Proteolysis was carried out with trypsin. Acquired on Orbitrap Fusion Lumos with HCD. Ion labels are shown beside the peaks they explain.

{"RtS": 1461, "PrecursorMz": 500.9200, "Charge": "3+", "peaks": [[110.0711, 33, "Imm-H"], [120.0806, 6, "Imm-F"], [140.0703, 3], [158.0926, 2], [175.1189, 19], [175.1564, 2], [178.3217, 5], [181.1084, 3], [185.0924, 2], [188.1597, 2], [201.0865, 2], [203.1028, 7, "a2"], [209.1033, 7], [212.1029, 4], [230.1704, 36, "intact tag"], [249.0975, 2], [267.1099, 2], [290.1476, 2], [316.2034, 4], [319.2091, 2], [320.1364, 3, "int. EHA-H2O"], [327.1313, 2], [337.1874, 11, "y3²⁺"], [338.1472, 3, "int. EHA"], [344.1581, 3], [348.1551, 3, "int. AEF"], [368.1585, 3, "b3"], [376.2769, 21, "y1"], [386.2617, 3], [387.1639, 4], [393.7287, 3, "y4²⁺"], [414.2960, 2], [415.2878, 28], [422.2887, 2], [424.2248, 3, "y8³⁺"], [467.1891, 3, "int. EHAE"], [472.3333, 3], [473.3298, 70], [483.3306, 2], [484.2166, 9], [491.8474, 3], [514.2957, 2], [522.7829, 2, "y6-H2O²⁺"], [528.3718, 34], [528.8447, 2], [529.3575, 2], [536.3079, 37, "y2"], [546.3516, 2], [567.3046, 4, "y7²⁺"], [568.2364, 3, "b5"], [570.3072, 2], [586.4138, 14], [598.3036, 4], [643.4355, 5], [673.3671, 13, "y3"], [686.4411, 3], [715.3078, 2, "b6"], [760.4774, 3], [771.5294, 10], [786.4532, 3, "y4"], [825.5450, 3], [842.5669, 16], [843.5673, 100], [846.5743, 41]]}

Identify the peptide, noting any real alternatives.
TEHAEFLHC(cam)K(tmt)
Reliability: 99%